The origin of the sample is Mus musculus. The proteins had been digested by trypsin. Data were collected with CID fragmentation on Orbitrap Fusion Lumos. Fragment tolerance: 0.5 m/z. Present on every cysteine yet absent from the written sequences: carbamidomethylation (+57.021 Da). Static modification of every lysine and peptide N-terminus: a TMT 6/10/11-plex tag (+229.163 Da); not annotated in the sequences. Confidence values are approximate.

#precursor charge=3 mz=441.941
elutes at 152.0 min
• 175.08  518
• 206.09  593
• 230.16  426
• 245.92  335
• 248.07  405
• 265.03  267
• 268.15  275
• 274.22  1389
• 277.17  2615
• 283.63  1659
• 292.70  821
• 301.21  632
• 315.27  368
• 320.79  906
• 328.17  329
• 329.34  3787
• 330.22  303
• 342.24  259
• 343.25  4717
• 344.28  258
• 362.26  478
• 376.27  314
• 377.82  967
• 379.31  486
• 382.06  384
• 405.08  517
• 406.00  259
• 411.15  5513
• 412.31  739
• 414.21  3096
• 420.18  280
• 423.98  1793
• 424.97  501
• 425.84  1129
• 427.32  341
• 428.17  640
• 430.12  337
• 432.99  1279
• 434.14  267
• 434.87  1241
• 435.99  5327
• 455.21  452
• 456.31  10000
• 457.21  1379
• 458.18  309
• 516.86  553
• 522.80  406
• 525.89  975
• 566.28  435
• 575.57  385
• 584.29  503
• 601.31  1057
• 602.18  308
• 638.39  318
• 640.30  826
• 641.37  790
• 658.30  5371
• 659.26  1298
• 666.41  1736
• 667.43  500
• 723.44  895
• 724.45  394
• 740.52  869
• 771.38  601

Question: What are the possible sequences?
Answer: LIPLGW(kyn)HVR
Confidence: 90%
Not ruled out: nothing close

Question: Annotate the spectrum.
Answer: y1 175.08; y2 274.22; b3^2 277.17; y4^2 301.21; a1 315.27; b1 343.25; b5^2 362.26; y3 411.15; y3 M+1 412.31; y7^2 434.87; precursor-H2O^3 435.99; b2 456.31; b7^2 525.89; y4 601.31; y4 M+1 602.18; y5 658.30; y5 M+1 659.26; b4 666.41; b4 M+1 667.43; b5 723.44; b5 M+1 724.45; y6 771.38

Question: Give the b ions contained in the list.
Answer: b1, b2, b3, b4, b5 and b7.

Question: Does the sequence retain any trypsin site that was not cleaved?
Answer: The peptide contains none.